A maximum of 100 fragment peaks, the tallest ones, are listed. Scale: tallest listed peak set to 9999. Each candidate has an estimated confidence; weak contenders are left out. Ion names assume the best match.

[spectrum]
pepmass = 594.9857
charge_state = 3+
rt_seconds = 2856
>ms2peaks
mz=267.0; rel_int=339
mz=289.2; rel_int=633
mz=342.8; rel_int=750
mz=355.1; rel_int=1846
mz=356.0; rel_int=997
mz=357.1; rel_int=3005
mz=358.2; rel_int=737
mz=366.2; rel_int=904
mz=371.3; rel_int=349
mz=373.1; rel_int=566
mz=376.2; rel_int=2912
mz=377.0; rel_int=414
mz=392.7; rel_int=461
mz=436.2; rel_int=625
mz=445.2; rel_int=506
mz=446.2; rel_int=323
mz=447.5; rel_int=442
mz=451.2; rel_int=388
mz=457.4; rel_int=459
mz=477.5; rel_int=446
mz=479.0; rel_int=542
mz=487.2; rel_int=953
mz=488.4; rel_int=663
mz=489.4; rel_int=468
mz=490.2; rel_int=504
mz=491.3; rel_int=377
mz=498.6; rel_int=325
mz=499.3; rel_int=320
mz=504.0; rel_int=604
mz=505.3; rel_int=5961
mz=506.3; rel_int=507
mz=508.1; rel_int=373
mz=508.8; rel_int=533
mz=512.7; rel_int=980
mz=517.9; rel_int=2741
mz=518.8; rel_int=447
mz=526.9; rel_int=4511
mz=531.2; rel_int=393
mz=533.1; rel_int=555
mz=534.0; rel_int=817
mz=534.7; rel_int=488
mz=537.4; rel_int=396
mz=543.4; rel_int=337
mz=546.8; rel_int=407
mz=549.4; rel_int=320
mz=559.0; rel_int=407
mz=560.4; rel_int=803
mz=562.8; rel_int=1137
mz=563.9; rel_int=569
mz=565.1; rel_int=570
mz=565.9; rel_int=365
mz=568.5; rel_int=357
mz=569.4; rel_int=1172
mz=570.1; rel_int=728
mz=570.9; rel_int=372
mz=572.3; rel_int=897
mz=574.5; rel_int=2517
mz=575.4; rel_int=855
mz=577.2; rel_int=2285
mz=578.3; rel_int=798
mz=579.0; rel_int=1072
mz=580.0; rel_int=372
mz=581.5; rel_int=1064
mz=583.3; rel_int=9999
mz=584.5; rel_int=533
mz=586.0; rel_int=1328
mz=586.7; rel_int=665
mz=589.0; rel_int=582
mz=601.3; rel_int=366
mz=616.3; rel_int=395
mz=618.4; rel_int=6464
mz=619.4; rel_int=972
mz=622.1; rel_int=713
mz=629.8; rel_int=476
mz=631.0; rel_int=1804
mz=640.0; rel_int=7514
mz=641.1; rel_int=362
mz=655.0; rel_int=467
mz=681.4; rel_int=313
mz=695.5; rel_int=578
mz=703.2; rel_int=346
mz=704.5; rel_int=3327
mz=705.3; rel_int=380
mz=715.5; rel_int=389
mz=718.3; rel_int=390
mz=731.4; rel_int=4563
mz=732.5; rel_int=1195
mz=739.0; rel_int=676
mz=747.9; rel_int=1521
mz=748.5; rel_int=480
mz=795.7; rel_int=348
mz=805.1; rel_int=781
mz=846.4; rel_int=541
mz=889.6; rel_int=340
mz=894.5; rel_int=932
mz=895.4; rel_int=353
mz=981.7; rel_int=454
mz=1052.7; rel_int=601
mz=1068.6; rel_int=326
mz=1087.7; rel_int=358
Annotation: y2 +NR 289.2, y3 +S 376.2, y4 +E 505.3, y5 +L 618.4, y6 +I 731.4, y6^2+ 366.2, y7 +Y 894.5, y9 +SS 1068.6, b2 +VK(+229.16) 457.4, b4 +EE 715.5, b6 +SS 889.6, b7 +Y 1052.7, b7^2+ 526.9, b8^2+ +I 583.3, b9^2+ +L 640.0, b10^2+ +E 704.5, b11^2+ +S 747.9, y4-H2O 487.2, b3-NH3 569.4, b7-H2O^2+ 517.9, b8-H2O^2+ 574.5, b9-H2O^2+ 631.0, y3 M+1 377.0, y4 M+1 506.3, y5 M+1 619.4, y6 M+1 732.5, y7 M+1 895.4
Match: VK(+229.16)EESSYILESNR (almost certain, 99%)
Molecular formula: C74[13C]4H128N19[15N]O27; Matched intensity: 58%; Cleavages seen: 8 of 12; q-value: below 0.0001; From protein: Protein RUFY3 (RUFY3, Q7L099); Taxon: Homo sapiens

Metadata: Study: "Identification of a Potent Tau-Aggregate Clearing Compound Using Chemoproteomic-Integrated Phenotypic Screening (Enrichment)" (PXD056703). The sample analysed here came from Homo sapiens. Conditions of this sample: strain: SH-SY5Y; material: cell lysate; extract: streptavidin enrichment of probe-labelled proteins. Enzyme: trypsin. Setup: Orbitrap Fusion Lumos, CID. Expect fragment mass errors of up to 0.5 m/z.